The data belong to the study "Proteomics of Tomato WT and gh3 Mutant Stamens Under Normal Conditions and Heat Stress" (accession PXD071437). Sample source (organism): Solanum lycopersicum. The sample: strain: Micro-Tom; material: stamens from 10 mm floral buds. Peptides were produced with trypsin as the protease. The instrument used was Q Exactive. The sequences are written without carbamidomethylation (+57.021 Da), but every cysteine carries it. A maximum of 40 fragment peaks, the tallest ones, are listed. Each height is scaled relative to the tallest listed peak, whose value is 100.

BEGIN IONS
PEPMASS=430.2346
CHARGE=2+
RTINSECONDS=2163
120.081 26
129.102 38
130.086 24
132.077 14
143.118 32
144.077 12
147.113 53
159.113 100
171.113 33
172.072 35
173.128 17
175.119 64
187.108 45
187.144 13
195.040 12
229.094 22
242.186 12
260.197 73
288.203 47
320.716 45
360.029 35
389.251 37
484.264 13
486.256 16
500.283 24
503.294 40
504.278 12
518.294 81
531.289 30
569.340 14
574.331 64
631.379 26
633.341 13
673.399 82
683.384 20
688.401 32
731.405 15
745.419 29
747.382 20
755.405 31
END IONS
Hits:
- NGGIETLR 99%
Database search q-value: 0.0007
Taxon: Solanum lycopersicum
Neutral mass: 858.455 Da
Stretches of unproven order: none
Peak assignments: y1 (175.119); y2 (288.203); y3 (389.251); y4 (518.294); y5 (631.379); y6 (688.401); y7 (745.419); b2 (172.072); b3 (229.094); y4-H2O (500.283); a2 (144.077)